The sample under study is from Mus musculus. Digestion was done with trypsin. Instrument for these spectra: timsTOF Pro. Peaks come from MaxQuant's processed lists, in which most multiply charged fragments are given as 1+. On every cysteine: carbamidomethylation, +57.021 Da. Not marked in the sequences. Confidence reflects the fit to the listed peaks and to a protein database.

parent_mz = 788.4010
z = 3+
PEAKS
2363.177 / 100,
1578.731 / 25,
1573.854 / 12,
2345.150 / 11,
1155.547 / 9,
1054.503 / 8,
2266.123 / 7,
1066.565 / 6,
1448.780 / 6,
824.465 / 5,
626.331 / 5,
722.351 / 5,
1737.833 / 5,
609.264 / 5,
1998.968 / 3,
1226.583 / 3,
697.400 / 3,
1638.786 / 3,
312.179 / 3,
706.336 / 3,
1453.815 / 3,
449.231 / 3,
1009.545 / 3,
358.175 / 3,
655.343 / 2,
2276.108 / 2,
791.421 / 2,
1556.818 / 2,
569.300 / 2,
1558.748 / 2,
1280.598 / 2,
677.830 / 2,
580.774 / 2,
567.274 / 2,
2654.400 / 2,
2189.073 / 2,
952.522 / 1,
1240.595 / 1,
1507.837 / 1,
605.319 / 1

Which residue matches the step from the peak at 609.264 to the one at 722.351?
The gap equals 113.087 and corresponds to leucine or isoleucine (L/I), which has a residue mass of 113.084.

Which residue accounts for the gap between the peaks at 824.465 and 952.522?
For a gap of 128.057, the match is glutamine (Q), with residue mass 128.059.

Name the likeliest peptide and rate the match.
1. PPGLFNVVQGGAATGQFLCHHR (99%)

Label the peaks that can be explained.
2363.177 (prec), 1155.547 (y(9)), 1054.503 (y(8)), 2266.123 (y(21)), 1066.565 (b(11)), 824.465 (b(8)), 626.331 (b(6)), 722.351 (y(5)), 609.264 (y(4)), 1998.968 (y(18)), 1226.583 (y(10)), 1638.786 (y(15)), 312.179 (y(2)), 706.336 (y(13)^2), 449.231 (y(3)), 1009.545 (b(10)), 1280.598 (y(11)-NH3), 677.830 (y(12)^2), 2189.073 (b(21)), 952.522 (b(9))

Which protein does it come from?
4-trimethylaminobutyraldehyde dehydrogenase (Aldh9a1, Q9JLJ2), residues 202 to 223.